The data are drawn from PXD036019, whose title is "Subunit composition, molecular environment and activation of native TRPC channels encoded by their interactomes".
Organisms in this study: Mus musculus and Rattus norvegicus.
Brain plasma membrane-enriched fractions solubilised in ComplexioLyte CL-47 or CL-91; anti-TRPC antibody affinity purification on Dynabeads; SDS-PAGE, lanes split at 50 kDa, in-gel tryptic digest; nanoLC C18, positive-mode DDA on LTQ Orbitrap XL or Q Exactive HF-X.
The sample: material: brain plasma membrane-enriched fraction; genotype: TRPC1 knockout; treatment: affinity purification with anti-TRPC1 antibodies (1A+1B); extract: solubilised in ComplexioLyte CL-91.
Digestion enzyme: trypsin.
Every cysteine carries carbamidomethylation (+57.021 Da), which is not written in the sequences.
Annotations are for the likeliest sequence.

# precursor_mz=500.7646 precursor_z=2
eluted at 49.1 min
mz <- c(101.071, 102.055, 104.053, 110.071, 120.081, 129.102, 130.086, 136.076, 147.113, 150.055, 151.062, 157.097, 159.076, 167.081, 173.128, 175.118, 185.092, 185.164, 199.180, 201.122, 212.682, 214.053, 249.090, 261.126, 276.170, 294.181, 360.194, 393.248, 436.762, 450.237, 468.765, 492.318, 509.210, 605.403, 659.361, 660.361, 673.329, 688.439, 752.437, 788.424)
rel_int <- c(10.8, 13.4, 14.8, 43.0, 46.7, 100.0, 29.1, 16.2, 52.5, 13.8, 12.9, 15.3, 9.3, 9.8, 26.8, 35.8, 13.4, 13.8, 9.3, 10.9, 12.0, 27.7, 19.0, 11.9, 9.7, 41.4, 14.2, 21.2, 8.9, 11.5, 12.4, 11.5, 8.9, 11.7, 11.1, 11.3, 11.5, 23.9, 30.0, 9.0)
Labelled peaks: 147.11 -> y1; 294.18 -> y2; 393.25 -> y3; 492.32 -> y4; 605.40 -> y5; 752.44 -> y6; 450.24 -> y7(2+); 249.09 -> b2; 509.21 -> b4; 129.10 -> y1-H2O; 130.09 -> y1-NH3; 276.17 -> y2-H2O; 688.44 -> y6-CH4SO; 185.09 -> b2-CH4SO; 468.77 -> precursor-CH4SO(2+); 360.19 -> M[Oxidation]LV internal; 104.05 -> imm M; 120.08 -> imm F
Peptide: TM[Oxidation]M[Oxidation]LVVFK [confident]
Modified residues: oxidation on M2 and oxidation on M3
Formula: C45H77N9O12S2
Matched intensity: 58%
Cleavages seen: 7 of 7
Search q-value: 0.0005
Observed mass: 999.515 Da